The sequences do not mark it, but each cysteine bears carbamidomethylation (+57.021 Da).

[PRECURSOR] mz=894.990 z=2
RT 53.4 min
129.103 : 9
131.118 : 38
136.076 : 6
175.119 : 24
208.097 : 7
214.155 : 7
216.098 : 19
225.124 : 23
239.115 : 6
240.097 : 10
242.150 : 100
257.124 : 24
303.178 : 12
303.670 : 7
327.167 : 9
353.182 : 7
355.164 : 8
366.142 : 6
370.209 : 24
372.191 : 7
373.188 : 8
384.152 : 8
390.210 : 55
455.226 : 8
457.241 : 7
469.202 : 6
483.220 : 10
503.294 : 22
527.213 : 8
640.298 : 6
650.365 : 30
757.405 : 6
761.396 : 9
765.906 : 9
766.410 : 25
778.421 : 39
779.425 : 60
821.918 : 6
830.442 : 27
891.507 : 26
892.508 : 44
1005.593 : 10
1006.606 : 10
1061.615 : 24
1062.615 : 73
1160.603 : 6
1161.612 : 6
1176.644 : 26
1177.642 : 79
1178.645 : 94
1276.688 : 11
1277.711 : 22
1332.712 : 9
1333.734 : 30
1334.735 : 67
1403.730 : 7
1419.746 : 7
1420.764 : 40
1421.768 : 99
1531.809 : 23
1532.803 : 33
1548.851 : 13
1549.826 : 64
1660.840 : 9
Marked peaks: 242.150 b2, 390.210 y3, 778.421 y6, 650.365 y5, 891.507 y7, 1176.644 y10, 1061.615 y9, 175.119 y1, 370.209 b3, 225.124 b2-17, 503.294 y4, 303.178 y2, 765.906 y14-17^2, 761.396 y6-17, 372.191 internal QSGV, 353.182 b3-17, 457.241 b4, 214.155 a2
Putative peptide: IQQSGVDGLIQFLSQR (very high)
Elemental formula: C78H129N23O25; Matched intensity: 29%; Cleavages seen: 12 of 15; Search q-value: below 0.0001; Residues the ladder does not order: I1-Q2, G5-V6, G8-L9

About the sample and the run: Organism of origin: Burkholderia sp. H5.7(2011). Sample details: strain: SRS-46; genome: SAMN08567954; material: cells; treatment: untreated (no uranium); dose: 0 µM uranium; time: 1 day; medium: 4 M medium with 0.04% yeast extract. Proteins were cut into peptides with trypsin. Which instrument? Q Exactive.